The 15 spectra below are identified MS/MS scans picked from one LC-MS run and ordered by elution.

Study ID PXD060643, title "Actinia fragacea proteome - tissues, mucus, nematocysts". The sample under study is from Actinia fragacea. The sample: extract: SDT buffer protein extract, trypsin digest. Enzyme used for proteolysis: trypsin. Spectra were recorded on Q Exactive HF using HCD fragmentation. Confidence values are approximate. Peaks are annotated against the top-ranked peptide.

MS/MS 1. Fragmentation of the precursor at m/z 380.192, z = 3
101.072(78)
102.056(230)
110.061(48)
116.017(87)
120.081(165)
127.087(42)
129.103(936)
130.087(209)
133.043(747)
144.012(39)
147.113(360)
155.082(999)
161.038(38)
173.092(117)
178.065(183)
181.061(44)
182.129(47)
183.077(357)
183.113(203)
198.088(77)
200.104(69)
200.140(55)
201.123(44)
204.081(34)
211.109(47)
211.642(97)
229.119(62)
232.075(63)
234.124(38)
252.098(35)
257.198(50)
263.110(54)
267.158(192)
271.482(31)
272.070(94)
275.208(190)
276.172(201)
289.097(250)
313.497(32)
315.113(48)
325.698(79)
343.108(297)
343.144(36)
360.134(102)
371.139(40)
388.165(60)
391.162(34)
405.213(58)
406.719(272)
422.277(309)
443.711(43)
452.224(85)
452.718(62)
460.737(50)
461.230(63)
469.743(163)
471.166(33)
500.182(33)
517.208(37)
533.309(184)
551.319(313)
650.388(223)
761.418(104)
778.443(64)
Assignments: 101.072 imm(Q), 102.056 a1, 120.081 imm(F), 129.103 y1-H2O, 130.087 y1-NH3, 133.043 imm(C(cam)), 147.113 y1, 173.092 a2, 183.077 b2-H2O, 201.123 internal VE-CO, 204.081 internal AC[Carbamidomethyl]-CO, 211.109 internal VE-H2O, 211.642 y3++, 229.119 internal VE, 232.075 internal AC[Carbamidomethyl], 257.198 y2-H2O, 267.158 y4-H2O++, 275.208 y2, 276.172 internal FK, 289.097 internal C[Carbamidomethyl]Q, 313.497 y7+++, 325.698 y5++, 343.108 b3-H2O, 360.134 internal AC[Carbamidomethyl]Q, 388.165 internal C[Carbamidomethyl]QV, 405.213 internal EFK, 422.277 y3, 460.737 y7-H2O++, 461.230 y7-NH3++, 469.743 y7++, 471.166 b4-H2O, 517.208 internal C[Carbamidomethyl]QVE, 533.309 y4-H2O, 551.319 y4, 650.388 y5, 761.418 y6-NH3, 778.443 y6
Plausible peptides: {"EAC[Carbamidomethyl]QVEFKK": "99%"}
Modified residues: carbamidomethylation on C3; Calculated monoisotopic mass: 1137.5488 Da; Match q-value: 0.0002; Protein: Betaine--homocysteine S-methyltransferase 1-like (LOC116294619, A0A6P8HSE7)

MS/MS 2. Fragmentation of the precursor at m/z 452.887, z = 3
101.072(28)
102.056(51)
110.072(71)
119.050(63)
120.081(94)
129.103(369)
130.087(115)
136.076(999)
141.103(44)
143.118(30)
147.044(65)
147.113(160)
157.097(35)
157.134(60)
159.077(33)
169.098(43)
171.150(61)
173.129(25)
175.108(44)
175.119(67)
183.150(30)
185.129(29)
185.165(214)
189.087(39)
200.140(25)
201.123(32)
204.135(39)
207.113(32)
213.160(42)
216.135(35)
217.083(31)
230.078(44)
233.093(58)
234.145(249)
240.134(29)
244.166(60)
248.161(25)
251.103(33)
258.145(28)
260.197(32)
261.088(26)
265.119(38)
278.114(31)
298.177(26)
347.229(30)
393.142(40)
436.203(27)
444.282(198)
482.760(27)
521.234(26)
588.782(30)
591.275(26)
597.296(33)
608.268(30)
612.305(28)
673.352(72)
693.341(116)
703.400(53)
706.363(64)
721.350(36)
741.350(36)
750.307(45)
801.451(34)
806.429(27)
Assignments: 129.103 y1-H2O, 130.087 y1-NH3, 136.076 imm(Y), 147.113 y1, 173.129 internal LS-CO, 201.123 internal LS, 216.135 y2-H2O, 230.078 internal ND, 234.145 y2, 261.088 b2-NH3, 278.114 b2, 298.177 internal PLS, 347.229 y3, 393.142 b3, 444.282 y4, 482.760 y8++, 521.234 internal NDYK, 588.782 y10-NH3++, 597.296 y10++, 673.352 y6, 801.451 y7
Plausible peptides: {"YNDYKNDPLSK": "99%"}
Modified residues: none; Calculated monoisotopic mass: 1355.6357 Da; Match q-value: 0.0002; Protein: Nck-associated protein 1 homolog isoform X2 (LOC116294716, A0A6P8I037)

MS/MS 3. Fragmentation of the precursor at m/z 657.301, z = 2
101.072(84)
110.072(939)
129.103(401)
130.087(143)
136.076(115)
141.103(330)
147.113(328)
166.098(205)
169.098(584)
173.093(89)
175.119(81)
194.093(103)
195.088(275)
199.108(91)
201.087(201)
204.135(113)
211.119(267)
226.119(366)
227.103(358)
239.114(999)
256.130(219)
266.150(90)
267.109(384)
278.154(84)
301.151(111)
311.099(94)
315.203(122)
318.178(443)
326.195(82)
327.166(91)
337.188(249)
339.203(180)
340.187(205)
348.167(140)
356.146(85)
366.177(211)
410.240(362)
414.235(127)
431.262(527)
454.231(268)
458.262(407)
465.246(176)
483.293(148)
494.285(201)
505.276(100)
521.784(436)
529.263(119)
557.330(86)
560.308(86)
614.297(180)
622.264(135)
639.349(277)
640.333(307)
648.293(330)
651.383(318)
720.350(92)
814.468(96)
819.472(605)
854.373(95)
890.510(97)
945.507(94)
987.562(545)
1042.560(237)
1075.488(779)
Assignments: 101.072 imm(Q), 110.072 imm(H), 129.103 y1-H2O, 130.087 y1-NH3, 147.113 y1, 211.119 a2, 239.114 b2, 278.154 y2, 356.146 internal PEE, 648.293 precursor-H2O++, 720.350 y5, 1075.488 y8
Plausible peptides: {"HTPEEWQQMK": "90%"}
Modified residues: none; Calculated monoisotopic mass: 1312.5870 Da; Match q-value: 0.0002; Protein: Hematopoietic prostaglandin D synthase-like (LOC116306876, A0A6P8J6B4)

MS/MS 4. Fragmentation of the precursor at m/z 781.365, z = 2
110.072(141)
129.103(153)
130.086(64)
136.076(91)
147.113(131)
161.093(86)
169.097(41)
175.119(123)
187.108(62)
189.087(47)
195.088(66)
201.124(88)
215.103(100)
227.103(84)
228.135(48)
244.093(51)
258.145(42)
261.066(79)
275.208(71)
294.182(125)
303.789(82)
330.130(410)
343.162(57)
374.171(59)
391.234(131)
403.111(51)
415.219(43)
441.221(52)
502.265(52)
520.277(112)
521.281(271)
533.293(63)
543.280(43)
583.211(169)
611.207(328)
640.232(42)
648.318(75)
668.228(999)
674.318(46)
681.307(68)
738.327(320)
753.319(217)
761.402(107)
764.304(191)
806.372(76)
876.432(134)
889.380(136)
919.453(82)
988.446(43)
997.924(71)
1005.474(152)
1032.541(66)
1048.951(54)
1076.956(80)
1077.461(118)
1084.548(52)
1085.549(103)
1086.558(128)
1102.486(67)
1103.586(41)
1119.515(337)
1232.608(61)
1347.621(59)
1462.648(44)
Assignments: 129.103 y1-H2O, 130.086 y1-NH3, 147.113 y1, 187.108 a2, 215.103 b2, 275.208 y2, 330.130 b3, 343.162 internal DLN, 533.293 y4, 648.318 y5, 674.318 y11++, 761.402 y6, 876.432 y7, 988.446 y8-NH3, 1005.474 y8, 1102.486 y9-NH3, 1119.515 y9, 1232.608 y10, 1347.621 y11, 1462.648 y12
Plausible peptides: {"VDDLNEDLDEEKK": "99%"}
Modified residues: none; Calculated monoisotopic mass: 1560.7155 Da; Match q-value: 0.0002; Protein: GRIP and coiled-coil domain-containing protein 2-like (LOC116301995, A0A6P8IJG5)

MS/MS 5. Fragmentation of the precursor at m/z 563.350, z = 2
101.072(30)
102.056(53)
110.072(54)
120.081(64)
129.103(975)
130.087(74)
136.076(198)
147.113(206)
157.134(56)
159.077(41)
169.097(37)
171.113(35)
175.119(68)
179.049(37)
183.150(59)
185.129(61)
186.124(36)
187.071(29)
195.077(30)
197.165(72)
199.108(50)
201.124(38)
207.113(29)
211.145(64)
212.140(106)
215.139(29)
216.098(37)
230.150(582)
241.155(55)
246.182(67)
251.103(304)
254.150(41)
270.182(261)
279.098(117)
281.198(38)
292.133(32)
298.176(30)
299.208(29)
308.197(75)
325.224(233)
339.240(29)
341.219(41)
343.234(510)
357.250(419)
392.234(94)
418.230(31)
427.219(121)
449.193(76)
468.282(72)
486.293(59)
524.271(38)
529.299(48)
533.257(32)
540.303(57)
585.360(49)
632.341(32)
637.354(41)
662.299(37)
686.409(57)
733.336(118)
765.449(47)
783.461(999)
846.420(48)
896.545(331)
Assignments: 102.056 imm(E), 129.103 y1-H2O, 130.087 y1-NH3, 147.113 y1, 171.113 internal PT-CO, 183.150 internal LP-CO, 199.108 internal PT, 201.124 internal TV, 211.145 internal LP, 212.140 b2-H2O, 230.150 b2, 298.176 internal PTV, 325.224 b3-H2O, 339.240 y3-H2O, 343.234 b3, 357.250 y3, 392.234 y7++, 427.219 internal PTVE, 468.282 y4-H2O, 486.293 y4, 524.271 internal PTVEP, 585.360 y5, 637.354 internal PTVEPI, 686.409 y6, 765.449 y7-H2O, 783.461 y7, 896.545 y8
Plausible peptides: {"TKLPTVEPIK": "99%"}
Modified residues: none; Calculated monoisotopic mass: 1124.6805 Da; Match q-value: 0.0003; Protein: EGF and laminin G domain-containing protein-like (LOC116295432, A0A6P8HRT5)

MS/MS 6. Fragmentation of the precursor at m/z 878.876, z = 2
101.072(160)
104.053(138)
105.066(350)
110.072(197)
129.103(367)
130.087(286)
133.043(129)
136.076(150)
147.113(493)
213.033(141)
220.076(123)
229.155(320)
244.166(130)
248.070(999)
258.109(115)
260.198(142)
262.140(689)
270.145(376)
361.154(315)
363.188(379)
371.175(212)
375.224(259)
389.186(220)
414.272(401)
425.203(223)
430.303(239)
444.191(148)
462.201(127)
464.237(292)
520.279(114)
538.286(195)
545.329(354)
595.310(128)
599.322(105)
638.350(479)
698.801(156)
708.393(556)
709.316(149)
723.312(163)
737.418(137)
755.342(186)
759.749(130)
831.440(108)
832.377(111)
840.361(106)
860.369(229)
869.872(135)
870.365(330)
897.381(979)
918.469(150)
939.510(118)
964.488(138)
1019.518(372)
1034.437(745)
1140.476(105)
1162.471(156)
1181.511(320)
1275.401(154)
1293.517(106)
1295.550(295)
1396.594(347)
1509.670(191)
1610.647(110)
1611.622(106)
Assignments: 104.053 imm(M), 110.072 imm(H), 129.103 y1-H2O, 130.087 y1-NH3, 133.043 imm(C(cam)), 147.113 y1, 220.076 a2, 248.070 b2, 262.140 y2, 361.154 b3, 363.188 y3, 444.191 b4-H2O, 462.201 b4, 464.237 y4, 698.801 y12++, 709.316 y6, 723.312 b6, 755.342 y13++, 832.377 a7, 840.361 y7, 860.369 b7, 869.872 precursor-H2O++, 870.365 precursor-NH3++, 897.381 y8, 1034.437 y9, 1162.471 b10, 1181.511 y10, 1293.517 b11, 1295.550 y11, 1396.594 y12, 1509.670 y13, 1610.647 b14
Plausible peptides: {"SC[Carbamidomethyl]LTNFHGMNMTTDK": "99%"}
Modified residues: carbamidomethylation on C2; Calculated monoisotopic mass: 1755.7379 Da; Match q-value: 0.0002; Protein: Small ribosomal subunit protein eS1 (LOC116287354, A0A6P8H362)

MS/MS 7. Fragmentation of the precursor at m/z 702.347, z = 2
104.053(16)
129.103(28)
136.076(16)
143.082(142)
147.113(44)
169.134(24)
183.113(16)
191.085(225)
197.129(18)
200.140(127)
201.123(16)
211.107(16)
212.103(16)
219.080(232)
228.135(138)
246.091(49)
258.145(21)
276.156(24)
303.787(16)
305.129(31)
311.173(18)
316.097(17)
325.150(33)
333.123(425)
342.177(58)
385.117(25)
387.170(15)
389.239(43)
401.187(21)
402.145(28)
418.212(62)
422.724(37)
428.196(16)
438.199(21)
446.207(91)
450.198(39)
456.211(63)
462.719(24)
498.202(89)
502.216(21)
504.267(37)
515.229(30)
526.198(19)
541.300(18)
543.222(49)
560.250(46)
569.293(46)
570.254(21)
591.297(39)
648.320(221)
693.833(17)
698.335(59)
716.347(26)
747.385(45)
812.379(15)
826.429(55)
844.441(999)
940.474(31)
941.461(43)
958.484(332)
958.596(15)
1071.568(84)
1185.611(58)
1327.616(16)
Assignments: 104.053 imm(M), 129.103 y1-H2O, 147.113 y1, 169.134 internal PV-CO, 191.085 a2, 197.129 internal PV, 200.140 internal NL-CO, 212.103 internal NP, 219.080 b2, 228.135 internal NL, 246.091 internal MN, 258.145 y2-H2O, 276.156 y2, 305.129 a3, 311.173 internal NPV, 316.097 b3-NH3, 333.123 b3, 342.177 internal NLN, 389.239 y3, 418.212 a4, 422.724 y8++, 428.196 b4-H2O, 446.207 b4, 456.211 internal PVGSD, 504.267 y4, 543.222 b5-NH3, 560.250 b5, 569.293 internal PVGSDL, 591.297 y5, 648.320 y6, 693.833 precursor-NH3++, 747.385 y7, 826.429 y8-H2O, 844.441 y8, 940.474 y9-H2O, 941.461 y9-NH3, 958.484 y9, 1071.568 y10, 1185.611 y11
Plausible peptides: {"SMNLNPVGSDLEK": "99%"}
Modified residues: none; Calculated monoisotopic mass: 1402.6762 Da; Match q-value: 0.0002; Protein: Myosin-2 essential light chain-like (LOC116306524, A0A6P8J4P7)

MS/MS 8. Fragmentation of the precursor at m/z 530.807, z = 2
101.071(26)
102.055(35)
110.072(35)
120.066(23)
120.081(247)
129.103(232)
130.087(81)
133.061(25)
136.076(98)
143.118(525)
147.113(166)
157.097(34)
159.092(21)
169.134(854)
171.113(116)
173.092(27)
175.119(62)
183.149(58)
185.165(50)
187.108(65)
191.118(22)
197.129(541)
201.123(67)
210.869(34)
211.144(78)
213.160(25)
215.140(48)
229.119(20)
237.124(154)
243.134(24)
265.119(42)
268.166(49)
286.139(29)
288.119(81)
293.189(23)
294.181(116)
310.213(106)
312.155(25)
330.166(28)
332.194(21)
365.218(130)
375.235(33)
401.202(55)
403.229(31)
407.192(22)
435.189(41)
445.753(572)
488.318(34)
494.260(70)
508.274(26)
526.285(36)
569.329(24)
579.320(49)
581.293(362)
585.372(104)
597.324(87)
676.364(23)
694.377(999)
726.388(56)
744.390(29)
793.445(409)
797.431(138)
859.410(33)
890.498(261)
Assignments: 102.055 imm(E), 120.081 imm(F), 129.103 y1-H2O, 130.087 y1-NH3, 143.118 a2, 147.113 y1, 169.134 internal PV-CO, 171.113 b2, 183.149 internal LP-CO, 185.165 internal VI-CO, 197.129 internal PV, 201.123 internal IS, 211.144 internal LP, 213.160 internal VI, 268.166 b3, 288.119 internal SEA, 294.181 y2, 310.213 internal LPV, 312.155 internal ISE-H2O, 330.166 internal ISE, 365.218 y3, 401.202 internal ISEA, 435.189 internal SEAF, 445.753 y8++, 494.260 y4, 526.285 internal PVISE, 581.293 y5, 597.324 internal PVISEA, 676.364 y6-H2O, 694.377 y6, 793.445 y7, 890.498 y8
Plausible peptides: {"GLPVISEAFK": "99%"}
Modified residues: none; Calculated monoisotopic mass: 1059.5964 Da; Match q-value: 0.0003; Protein: Dipeptidyl peptidase 2-like (LOC116302681, A0A6P8ILP8)

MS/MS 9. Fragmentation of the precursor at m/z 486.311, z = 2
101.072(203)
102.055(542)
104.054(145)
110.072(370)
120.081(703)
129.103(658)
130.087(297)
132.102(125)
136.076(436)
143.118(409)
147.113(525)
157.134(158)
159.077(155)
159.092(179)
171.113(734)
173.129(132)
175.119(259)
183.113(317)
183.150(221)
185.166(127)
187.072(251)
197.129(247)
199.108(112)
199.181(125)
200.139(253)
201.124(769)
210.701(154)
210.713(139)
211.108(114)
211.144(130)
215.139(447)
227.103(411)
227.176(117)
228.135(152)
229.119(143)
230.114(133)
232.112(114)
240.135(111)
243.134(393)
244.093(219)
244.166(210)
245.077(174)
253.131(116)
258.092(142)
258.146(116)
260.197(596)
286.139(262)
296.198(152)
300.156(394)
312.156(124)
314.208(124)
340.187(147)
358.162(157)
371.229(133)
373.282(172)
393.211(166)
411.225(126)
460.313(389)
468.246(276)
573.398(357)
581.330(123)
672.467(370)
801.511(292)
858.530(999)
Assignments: 102.055 imm(E), 129.103 y1-H2O, 130.087 y1-NH3, 143.118 a2, 147.113 y1, 171.113 b2, 260.197 y2, 286.139 internal GEV, 296.198 internal LSI-H2O, 300.156 b3, 314.208 internal LSI, 373.282 y3, 460.313 y4, 573.398 y5, 581.330 b6-H2O, 672.467 y6, 801.511 y7, 858.530 y8
Plausible peptides: {"LGEVLSILK": "99%"}
Modified residues: none; Calculated monoisotopic mass: 970.6063 Da; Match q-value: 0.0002; Protein: Uncharacterized protein LOC116301685 isoform X1 (LOC116301685, A0A6P8IID6)

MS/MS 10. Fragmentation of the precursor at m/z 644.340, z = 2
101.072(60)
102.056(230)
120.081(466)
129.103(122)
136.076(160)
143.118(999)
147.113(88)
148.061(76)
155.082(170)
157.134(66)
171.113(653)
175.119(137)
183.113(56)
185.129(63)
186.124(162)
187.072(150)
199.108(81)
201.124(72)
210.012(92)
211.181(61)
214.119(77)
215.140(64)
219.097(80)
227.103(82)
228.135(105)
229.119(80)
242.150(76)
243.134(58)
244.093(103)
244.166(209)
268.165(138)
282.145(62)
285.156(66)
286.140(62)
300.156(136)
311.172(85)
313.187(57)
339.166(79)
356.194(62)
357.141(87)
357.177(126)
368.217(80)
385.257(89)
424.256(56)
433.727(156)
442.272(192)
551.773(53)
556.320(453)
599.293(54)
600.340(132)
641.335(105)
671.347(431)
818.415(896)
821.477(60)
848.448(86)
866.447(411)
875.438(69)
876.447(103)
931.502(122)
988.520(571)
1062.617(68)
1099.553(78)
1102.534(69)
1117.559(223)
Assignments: 102.056 imm(E), 120.081 imm(F), 143.118 a2, 155.082 internal GP, 171.113 b2, 175.119 y1, 187.072 internal EG, 215.140 internal LE-CO, 243.134 internal LE, 268.165 internal GPL, 282.145 b3-H2O, 300.156 b3, 339.166 b4-H2O, 357.177 b4, 385.257 y3, 442.272 y4, 556.320 y5, 671.347 y6, 818.415 y7, 931.502 y8, 988.520 y9, 1099.553 y10-H2O, 1117.559 y10
Plausible peptides: {"GLEGLFDNGPLR": "99%"}
Modified residues: none; Calculated monoisotopic mass: 1286.6619 Da; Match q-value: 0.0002; Protein: Gamma-glutamyl peptidase 5-like (LOC116299149, A0A6P8I8S2)

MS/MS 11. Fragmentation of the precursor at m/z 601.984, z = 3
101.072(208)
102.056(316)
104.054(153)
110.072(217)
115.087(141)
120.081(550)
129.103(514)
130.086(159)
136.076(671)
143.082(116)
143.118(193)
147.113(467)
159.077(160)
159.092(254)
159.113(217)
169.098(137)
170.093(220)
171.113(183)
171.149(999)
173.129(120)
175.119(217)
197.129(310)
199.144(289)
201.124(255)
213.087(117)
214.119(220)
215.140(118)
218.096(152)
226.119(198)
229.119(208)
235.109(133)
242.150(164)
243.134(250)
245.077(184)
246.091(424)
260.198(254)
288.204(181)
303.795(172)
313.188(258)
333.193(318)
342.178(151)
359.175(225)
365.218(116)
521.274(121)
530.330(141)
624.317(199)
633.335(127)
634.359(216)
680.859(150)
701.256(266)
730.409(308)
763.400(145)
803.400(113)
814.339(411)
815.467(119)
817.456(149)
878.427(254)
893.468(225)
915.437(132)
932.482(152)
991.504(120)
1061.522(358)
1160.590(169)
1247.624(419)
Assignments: 102.056 imm(E), 104.054 imm(M), 129.103 y1-H2O, 130.086 y1-NH3, 147.113 y1, 159.092 imm(W), 171.149 a2, 199.144 b2, 242.150 internal ALG, 313.188 b3, 333.193 y2, 359.175 internal NML, 624.317 y11++, 633.335 y5, 680.859 y12++, 803.400 y14++, 817.456 y7, 932.482 y8, 1061.522 y9, 1160.590 y10, 1247.624 y11
Plausible peptides: {"VVNMLSVEDALGKDWK": "99%"}
Modified residues: none; Calculated monoisotopic mass: 1802.9237 Da; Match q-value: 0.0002; Protein: Uncharacterized protein LOC116290055 (LOC116290055, A0A6P8HJX8)

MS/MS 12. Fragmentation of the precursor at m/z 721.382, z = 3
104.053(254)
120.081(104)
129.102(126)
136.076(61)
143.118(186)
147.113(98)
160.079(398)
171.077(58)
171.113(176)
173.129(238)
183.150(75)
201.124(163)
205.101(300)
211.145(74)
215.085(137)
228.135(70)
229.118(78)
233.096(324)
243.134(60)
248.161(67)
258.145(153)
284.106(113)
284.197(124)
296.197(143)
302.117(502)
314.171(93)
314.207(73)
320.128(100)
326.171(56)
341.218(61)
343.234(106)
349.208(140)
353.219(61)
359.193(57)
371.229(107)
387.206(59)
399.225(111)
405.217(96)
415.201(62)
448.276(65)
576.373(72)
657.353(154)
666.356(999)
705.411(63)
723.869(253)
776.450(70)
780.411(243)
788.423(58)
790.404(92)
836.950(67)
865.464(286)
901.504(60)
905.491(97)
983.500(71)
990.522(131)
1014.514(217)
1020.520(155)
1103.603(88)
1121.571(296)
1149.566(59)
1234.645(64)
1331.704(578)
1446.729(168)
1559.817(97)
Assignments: 104.053 imm(M), 129.102 y1-H2O, 147.113 y1, 205.101 a2, 215.085 b2-H2O, 233.096 b2, 248.161 y2, 258.145 internal SIG, 284.197 internal IGI, 302.117 b3-H2O, 320.128 b3, 349.208 y3, 359.193 internal TSIG, 371.229 internal SIGI, 415.201 b4-H2O, 448.276 y4, 576.373 y5, 723.869 y13++, 780.411 y14++, 836.950 y15++, 865.464 y16++, 1446.729 y13, 1559.817 y14
Plausible peptides: {"MTSIGILEPLTDEADKVTTK": "99%"}
Modified residues: none; Calculated monoisotopic mass: 2161.1188 Da; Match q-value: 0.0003; Protein: RNA-binding protein RO60 (LOC116296927, A0A6P8HZQ9)

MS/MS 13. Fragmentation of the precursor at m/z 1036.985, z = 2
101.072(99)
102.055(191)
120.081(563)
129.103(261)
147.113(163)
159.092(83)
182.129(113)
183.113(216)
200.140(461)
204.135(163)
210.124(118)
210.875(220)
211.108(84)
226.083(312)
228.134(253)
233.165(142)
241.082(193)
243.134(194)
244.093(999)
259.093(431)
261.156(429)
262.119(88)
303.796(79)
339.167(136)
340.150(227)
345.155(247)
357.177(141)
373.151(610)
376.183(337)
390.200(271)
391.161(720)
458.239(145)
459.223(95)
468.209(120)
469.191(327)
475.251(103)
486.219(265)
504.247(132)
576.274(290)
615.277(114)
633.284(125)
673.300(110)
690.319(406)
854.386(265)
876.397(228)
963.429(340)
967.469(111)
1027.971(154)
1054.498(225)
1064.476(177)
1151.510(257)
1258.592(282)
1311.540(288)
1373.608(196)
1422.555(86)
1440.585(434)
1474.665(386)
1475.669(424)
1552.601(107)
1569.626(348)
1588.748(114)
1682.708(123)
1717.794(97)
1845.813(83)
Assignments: 101.072 a1, 102.055 imm(E), 120.081 imm(F), 129.103 y1-H2O, 147.113 y1, 200.140 a2, 204.135 y2, 210.124 b2-H2O, 211.108 b2-NH3, 228.134 b2, 339.167 b3-H2O, 340.150 b3-NH3, 357.177 b3, 376.183 y4, 468.209 b4-H2O, 469.191 b4-NH3, 475.251 y5, 486.219 b4, 854.386 y8, 967.469 y9, 1027.971 precursor-H2O++, 1054.498 y10, 1258.592 y12, 1373.608 y13, 1474.665 y14, 1475.669 y14 iso1, 1845.813 y17
Plausible peptides: {"QVEEITDGFSLYDTVGDGK": "98%"}
Modified residues: none; Calculated monoisotopic mass: 2071.9586 Da; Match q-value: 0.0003; Protein: Myosin-2 essential light chain-like (LOC116290646, A0A6P8HLU3)

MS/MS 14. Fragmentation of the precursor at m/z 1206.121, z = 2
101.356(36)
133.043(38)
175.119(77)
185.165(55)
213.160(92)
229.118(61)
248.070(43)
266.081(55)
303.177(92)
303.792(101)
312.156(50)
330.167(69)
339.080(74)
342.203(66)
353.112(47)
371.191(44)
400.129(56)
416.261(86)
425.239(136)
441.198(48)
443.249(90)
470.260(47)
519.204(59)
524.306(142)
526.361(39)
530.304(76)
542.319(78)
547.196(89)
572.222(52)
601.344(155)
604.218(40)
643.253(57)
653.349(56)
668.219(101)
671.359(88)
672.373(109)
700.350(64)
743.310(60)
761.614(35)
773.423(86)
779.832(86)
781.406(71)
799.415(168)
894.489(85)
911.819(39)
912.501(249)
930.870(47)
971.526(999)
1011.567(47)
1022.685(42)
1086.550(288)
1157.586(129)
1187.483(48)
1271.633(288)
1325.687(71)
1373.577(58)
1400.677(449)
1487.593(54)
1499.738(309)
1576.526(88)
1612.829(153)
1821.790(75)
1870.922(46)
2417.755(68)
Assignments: 175.119 y1, 185.165 a2, 213.160 b2, 229.118 internal VE, 303.177 y2, 312.156 internal VET-H2O, 330.167 internal VET, 342.203 b3, 371.191 internal EQL, 416.261 y3, 425.239 b4-H2O, 443.249 b4, 470.260 internal VEQL, 524.306 b5-H2O, 530.304 y4, 542.319 b5, 601.344 y5, 653.349 b6-H2O, 671.359 b6, 672.373 y6, 773.423 y7, 781.406 b7-H2O, 799.415 b7, 894.489 b8-H2O, 912.501 b8, 971.526 y9, 1011.567 b9, 1086.550 y10, 1157.586 y11, 1271.633 y12, 1325.687 b12, 1400.677 y13, 1499.738 y14, 1612.829 y15
Plausible peptides: {"IVETVEQLVENADPTTAANLQR": "90%"}
Modified residues: none; Calculated monoisotopic mass: 2410.2340 Da; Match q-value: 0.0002; Protein: Nesprin-1-like (LOC116308019, A0A6P8J3K3)

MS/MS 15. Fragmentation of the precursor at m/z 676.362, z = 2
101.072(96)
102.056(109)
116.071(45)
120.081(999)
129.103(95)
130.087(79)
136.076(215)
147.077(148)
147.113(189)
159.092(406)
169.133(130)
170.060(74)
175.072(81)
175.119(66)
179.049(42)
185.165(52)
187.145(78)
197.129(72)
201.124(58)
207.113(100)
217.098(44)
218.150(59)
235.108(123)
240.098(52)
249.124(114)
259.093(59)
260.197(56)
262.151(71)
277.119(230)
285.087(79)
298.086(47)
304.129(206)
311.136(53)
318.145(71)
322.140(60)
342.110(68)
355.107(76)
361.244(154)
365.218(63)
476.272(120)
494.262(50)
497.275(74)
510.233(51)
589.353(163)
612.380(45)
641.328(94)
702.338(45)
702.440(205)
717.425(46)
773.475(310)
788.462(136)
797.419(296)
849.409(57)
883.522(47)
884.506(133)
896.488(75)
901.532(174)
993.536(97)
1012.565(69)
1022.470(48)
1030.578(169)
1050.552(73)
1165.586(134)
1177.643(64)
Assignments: 101.072 imm(Q), 102.056 imm(E), 120.081 imm(F), 129.103 y1-H2O, 130.087 y1-NH3, 147.077 a2, 147.113 y1, 175.072 b2, 207.113 internal SF-CO, 217.098 internal SF-H2O, 235.108 internal SF, 249.124 internal FE-CO, 260.197 y2, 277.119 internal FE, 304.129 b3-H2O, 322.140 b3, 361.244 y3, 476.272 y4, 589.353 y5, 702.440 y6, 773.475 y7, 883.522 y8-H2O, 884.506 y8-NH3, 901.532 y8, 1012.565 y9-H2O, 1030.578 y9, 1177.643 y10
Plausible peptides: {"SSFEQALLDTIK": "99%"}
Modified residues: none; Calculated monoisotopic mass: 1350.7031 Da; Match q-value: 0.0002; Protein: Sushi, von Willebrand factor type A, EGF and pentraxin domain-containing protein 1-like (LOC116305052, A0A6P8IXJ0)